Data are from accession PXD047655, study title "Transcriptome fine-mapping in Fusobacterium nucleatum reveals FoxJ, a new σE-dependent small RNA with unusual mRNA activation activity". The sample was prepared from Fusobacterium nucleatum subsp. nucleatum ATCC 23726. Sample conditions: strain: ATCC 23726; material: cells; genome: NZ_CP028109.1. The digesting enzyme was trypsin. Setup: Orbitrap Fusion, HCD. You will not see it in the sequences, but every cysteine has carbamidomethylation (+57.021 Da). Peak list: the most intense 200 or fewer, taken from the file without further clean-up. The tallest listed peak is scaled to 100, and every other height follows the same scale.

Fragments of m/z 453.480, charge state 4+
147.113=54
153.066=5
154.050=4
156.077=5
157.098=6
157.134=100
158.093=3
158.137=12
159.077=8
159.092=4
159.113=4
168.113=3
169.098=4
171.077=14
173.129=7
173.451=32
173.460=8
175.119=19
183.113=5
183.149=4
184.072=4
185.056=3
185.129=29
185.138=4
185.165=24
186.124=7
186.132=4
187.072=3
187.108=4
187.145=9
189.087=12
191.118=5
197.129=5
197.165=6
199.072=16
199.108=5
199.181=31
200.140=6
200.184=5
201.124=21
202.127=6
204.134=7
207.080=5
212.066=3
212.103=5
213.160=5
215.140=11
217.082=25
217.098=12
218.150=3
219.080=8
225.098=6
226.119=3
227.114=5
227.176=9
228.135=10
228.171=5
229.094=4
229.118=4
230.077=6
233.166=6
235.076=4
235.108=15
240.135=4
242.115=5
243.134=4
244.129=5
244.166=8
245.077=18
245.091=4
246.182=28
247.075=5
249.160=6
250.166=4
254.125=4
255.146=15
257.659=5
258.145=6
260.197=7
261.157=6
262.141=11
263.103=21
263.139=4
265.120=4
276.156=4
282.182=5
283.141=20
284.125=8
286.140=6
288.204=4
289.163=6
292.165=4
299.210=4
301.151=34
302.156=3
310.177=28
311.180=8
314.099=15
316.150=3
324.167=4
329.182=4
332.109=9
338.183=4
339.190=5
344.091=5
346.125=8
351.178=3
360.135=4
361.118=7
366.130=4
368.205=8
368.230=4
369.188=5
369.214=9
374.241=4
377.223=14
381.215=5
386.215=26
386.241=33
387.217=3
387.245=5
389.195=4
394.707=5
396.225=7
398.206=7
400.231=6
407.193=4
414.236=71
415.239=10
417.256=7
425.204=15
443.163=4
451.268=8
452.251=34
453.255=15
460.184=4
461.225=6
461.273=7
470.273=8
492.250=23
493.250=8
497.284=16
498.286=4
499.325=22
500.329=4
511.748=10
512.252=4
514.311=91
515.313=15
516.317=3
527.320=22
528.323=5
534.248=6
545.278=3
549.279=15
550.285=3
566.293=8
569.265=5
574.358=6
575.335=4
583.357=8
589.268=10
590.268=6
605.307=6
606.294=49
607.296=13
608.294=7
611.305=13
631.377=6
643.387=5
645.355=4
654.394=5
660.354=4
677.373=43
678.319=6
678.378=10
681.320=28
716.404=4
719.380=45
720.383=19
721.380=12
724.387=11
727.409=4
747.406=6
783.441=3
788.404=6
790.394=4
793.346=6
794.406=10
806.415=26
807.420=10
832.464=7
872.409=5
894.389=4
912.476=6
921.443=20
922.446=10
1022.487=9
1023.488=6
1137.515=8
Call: KGDIIFDTDEYPNRK
Chance of being right: 0.99
Formula: C80H123N21O27
Explained intensity: 33%
Bonds covered: 12 of 14
Neutral mass: 1809.891 Da
Annotation: 147.113 is y1, 168.113 is b2-H2O, 169.098 is b2-NH3, 186.124 is b2, 199.108 is b4-NH3++, 257.659 is y4++, 283.141 is b3-H2O, 284.125 is b3-NH3, 286.140 is internal GDI, 301.151 is b3, 302.156 is b3 isotope, 314.099 is internal DTD-H2O, 329.182 is b6-NH3++, 332.109 is internal DTD, 339.190 is y5++, 346.125 is internal TDE, 368.205 is internal PNR, 386.241 is a4, 387.245 is a4 isotope, 394.707 is y6-H2O++, 396.225 is b4-H2O, 400.231 is y3-NH3, 414.236 is b4, 415.239 is b4 isotope, 417.256 is y3, 461.225 is y7++, 497.284 is y4-NH3, 498.286 is y4-NH3 isotope, 499.325 is a5, 500.329 is a5 isotope, 511.748 is y8++, 512.252 is y8++ isotope, 514.311 is y4, 515.313 is y4 isotope, 516.317 is y4 2nd isotope, 527.320 is b5, 528.323 is b5 isotope, 569.265 is y9++, 677.373 is y5, 678.378 is y5 isotope, 788.404 is y6-H2O, 806.415 is y6, 807.420 is y6 isotope, 921.443 is y7, 922.446 is y7 isotope, 1022.487 is y8, 1023.488 is y8 isotope, 1137.515 is y9
Probable second peptide in the scan: IIDDYIR (2+, m/z 454.25): 175.119 is y1, 227.176 is b2, 288.204 is y2, 451.268 is y3, 566.293 is y4, 681.320 is y5, 794.406 is y6